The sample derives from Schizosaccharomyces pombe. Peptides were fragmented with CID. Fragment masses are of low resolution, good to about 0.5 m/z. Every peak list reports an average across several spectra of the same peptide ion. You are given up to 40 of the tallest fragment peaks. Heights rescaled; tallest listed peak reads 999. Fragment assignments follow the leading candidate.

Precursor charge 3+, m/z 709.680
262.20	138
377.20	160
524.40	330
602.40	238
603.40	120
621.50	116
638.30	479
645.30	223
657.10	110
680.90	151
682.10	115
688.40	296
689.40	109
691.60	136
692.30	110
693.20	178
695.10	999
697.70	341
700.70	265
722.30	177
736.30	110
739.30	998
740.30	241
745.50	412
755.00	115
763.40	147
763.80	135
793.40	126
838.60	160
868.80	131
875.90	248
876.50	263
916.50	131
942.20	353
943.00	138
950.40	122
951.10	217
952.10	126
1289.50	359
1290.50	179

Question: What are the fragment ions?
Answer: [(262.20, "y2 +SR"), (377.20, "y3 +D"), (524.40, "y4 +F"), (638.30, "y5 +N"), (739.30, "y6 +T"), (763.40, "y13++"), (951.10, "y16++ +FEV"), (602.40, "b5"), (916.50, "b8 +SNI"), (645.30, "b11++ +EDE"), (695.10, "b12++ +V"), (745.50, "b13++ +T"), (875.90, "b15++ +NF"), (722.30, "y6-NH3"), (942.20, "y16-H2O++"), (736.30, "b13-H2O++"), (793.40, "b14-H2O++"), (603.40, "b5 13C"), (740.30, "y6 13C")]

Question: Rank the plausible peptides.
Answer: ILFEVSNIEDEVTNFDSR (high, 99%)

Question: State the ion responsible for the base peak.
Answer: The ion b12++ accounts for m/z 695.10: the first 12 residues (ILFEVSNIEDEV), charge 2+.